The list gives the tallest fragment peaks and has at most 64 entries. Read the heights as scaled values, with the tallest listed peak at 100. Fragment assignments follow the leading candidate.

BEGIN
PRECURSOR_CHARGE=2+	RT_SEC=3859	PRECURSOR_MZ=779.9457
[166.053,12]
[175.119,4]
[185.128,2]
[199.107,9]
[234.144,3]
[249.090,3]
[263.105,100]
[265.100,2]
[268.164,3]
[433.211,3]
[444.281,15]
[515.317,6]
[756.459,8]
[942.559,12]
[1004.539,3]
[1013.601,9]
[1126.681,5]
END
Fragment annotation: y2 (234.14); y4 (444.28); y5 (515.32); y7 (756.46); y9 (942.56); y10 (1013.60); y11 (1126.68); b2 (185.13); b4 (433.21); b3-H2O (268.16)
Peptide call: ALTM[Oxidation]LASVLQAPISK
Estimated confidence: confident
PTMs: oxidation on M4 | Precursor error: -2.0 ppm | Intensity explained: 33% | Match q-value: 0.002 | Neutral mass: 1557.877 Da

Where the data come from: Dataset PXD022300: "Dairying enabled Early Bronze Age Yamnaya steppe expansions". Experimental condition: organism: Homo sapiens; material: dental calculus (ancient). Protease for the digest: trypsin. The experiment used Q Exactive HF as its mass spectrometer.